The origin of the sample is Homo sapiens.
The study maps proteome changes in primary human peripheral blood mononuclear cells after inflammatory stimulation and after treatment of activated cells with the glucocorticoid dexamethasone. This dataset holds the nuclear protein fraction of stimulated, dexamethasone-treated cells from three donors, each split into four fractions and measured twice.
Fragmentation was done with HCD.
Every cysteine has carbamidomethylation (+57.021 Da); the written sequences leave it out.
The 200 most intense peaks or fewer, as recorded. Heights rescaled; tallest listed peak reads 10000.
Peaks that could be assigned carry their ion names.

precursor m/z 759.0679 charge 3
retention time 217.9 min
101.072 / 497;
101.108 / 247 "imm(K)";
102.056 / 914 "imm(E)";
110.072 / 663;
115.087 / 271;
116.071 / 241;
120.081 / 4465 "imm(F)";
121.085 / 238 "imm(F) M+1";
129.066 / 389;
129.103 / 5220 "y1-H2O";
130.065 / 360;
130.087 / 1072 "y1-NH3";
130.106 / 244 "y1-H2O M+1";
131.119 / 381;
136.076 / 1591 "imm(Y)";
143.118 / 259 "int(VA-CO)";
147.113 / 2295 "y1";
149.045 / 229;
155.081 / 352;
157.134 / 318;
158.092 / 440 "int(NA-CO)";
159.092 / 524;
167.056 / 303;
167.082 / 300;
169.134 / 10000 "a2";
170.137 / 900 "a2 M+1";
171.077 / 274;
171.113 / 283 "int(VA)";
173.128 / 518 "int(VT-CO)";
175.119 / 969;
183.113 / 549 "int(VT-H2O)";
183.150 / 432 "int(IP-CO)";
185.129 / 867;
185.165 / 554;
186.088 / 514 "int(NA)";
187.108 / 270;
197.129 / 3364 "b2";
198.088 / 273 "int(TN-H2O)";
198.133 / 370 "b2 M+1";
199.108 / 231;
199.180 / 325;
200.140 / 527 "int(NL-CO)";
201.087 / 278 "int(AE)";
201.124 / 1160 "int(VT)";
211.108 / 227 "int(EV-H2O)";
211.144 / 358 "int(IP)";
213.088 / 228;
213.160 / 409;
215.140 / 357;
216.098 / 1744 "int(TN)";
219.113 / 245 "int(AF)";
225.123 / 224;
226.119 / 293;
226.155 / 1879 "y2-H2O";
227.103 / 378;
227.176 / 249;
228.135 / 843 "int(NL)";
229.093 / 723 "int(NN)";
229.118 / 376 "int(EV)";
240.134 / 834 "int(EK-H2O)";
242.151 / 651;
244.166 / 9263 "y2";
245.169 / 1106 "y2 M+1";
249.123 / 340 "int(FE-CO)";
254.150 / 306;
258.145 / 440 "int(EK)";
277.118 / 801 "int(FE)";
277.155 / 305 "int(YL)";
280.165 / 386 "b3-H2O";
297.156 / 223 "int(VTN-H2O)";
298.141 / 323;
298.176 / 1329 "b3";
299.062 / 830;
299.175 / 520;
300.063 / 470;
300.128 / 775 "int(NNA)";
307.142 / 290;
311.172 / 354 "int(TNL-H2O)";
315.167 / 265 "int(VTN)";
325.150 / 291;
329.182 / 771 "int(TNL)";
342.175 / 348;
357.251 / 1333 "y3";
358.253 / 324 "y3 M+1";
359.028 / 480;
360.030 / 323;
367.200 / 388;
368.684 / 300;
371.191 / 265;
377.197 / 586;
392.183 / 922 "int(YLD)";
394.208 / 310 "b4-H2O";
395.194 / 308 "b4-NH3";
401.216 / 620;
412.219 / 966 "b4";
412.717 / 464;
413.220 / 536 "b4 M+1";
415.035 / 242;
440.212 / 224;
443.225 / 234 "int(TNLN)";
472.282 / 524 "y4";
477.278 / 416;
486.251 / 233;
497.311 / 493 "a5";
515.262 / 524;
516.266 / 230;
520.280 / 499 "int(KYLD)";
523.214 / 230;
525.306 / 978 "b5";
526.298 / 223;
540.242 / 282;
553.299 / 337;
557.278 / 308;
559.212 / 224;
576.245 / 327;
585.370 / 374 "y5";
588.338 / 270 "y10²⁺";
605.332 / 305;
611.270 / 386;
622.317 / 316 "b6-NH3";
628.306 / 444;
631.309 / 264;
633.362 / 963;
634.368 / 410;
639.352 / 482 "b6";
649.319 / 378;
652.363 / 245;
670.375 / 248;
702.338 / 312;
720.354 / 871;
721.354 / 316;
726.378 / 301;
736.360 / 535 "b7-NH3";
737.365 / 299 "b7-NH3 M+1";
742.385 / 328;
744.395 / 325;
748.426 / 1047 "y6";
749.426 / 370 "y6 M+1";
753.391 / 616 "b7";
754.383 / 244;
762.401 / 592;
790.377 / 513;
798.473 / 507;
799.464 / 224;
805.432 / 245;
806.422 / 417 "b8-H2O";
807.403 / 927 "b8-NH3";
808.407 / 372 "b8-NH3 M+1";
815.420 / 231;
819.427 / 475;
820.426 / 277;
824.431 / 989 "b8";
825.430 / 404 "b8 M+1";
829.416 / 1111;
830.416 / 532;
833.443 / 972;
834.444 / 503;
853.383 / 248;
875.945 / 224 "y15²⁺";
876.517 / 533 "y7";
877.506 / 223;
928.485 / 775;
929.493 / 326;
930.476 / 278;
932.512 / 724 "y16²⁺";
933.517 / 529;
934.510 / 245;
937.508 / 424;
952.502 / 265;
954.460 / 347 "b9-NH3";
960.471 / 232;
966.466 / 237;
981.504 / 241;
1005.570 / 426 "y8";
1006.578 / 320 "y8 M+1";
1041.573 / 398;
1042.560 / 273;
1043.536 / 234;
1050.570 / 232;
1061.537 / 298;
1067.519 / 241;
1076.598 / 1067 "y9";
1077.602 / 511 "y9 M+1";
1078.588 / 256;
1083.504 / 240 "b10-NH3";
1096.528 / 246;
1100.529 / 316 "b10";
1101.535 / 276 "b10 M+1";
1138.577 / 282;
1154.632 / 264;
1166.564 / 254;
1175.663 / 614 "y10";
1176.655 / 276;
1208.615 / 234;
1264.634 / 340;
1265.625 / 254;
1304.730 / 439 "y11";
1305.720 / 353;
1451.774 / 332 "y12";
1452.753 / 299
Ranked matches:
1. PVTNLNNAFEVAEKYLDIPK 0.99
Molecular formula: C104H163N25O32; Bonds covered: 18 of 19; Protein match: Alpha-actinin-4 (ACTN4, O43707); Position in protein: 220-239; Taxon: Homo sapiens; Residues whose order the peaks leave open: P1-V2